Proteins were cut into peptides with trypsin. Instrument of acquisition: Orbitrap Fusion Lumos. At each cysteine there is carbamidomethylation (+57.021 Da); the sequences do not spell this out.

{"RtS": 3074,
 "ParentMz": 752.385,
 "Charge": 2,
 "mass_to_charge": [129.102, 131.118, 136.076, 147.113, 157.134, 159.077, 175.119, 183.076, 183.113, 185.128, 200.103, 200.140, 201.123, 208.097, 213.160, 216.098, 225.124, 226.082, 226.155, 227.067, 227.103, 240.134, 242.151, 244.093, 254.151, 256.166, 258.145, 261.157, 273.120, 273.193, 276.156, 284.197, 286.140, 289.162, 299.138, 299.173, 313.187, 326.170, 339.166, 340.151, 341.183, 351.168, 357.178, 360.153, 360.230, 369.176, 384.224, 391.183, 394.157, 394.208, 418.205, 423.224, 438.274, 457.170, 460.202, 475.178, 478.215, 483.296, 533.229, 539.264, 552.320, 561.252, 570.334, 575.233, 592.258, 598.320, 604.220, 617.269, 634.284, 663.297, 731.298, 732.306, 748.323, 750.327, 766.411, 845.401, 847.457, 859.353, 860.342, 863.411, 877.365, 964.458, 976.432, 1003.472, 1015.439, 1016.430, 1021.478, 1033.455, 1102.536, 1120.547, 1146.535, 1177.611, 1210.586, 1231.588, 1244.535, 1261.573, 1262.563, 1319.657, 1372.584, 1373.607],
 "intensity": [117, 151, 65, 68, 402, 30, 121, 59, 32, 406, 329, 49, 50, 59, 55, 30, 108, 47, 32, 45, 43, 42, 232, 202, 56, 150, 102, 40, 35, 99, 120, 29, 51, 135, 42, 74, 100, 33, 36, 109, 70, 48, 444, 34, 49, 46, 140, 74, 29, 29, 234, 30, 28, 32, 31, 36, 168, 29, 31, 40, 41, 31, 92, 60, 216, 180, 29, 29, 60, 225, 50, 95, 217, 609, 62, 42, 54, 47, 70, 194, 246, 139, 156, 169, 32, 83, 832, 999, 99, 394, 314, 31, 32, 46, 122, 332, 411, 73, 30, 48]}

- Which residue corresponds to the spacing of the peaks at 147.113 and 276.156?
  Spacing 129.043 -> glutamate (E), residue mass 129.043.

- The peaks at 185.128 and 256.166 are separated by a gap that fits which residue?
  A gap of 71.038 fits alanine (A), residue mass 71.037.

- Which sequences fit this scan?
  AIAQVGTISANSDEK (confidence 0.99)

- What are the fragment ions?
  129.102: y1-H2O
147.113: y1
157.134: a2
185.128: b2
256.166: b3
258.145: y2-H2O
273.120: internal SAN
276.156: y2
299.173: internal AQV
313.187: internal IAQ
360.153: internal SANS
384.224: b4
391.183: y3
460.202: y4-H2O
478.215: y4
483.296: b5
575.233: y5-NH3
592.258: y5
663.297: y6
750.327: y7
845.401: y8-H2O
863.411: y8
964.458: y9
1003.472: y10-H2O
1021.478: y10
1102.536: y11-H2O
1120.547: y11
1231.588: y12-NH3
1319.657: y13
Another precursor seems to contribute: LQDIGVENTDENR [z=2] - y1 175.119, b2 242.151, y2 289.162, b3 357.178, y3 418.205, y4 533.229, y5 634.284, y6 748.323, y7 877.365, y8 976.432, y9 1033.455, y10 1146.535, y11 1261.573